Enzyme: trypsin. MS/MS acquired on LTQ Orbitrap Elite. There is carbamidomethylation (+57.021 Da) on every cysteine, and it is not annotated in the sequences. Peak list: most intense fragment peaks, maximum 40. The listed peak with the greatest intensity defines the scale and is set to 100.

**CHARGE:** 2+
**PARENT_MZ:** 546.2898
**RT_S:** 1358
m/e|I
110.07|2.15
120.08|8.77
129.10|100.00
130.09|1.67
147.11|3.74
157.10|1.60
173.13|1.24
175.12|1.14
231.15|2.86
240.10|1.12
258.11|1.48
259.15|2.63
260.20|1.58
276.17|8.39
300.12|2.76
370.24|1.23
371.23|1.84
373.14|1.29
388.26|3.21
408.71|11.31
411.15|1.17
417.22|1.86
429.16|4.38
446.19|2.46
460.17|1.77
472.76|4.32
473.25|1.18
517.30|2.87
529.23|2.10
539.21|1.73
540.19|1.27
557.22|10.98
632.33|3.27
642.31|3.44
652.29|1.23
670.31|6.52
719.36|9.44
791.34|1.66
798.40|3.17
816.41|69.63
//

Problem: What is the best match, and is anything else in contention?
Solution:
1. FKPSDEQLK (0.99)

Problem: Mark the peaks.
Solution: y1-H2O = 129.10, y7 = 816.41, y7 2+ = 408.71, int PSDEQ = 557.22, y6 = 719.36, immonium F = 120.08, b2 = 276.17, int PSDEQL = 670.31, int PSDE = 429.16, y8 2+ = 472.76, y1 = 147.11, y5 = 632.33, y3 = 388.26, y7-H2O = 798.40, y4 = 517.30, int PSD = 300.12, b2-NH3 = 259.15, y3-NH3 = 371.23, int SDEQ = 460.17, y1-NH3 = 130.09, y2 = 260.20, int EQ = 258.11, int DEQ = 373.14, y3-H2O = 370.24, int EQ-H2O = 240.10

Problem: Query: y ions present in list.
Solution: y1, y2, y3, y4, y5, y6, y7 and y8.

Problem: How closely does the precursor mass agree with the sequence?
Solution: Using the theoretical m/z of 546.2902, one obtains an error of -0.8 ppm.

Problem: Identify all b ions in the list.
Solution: b2.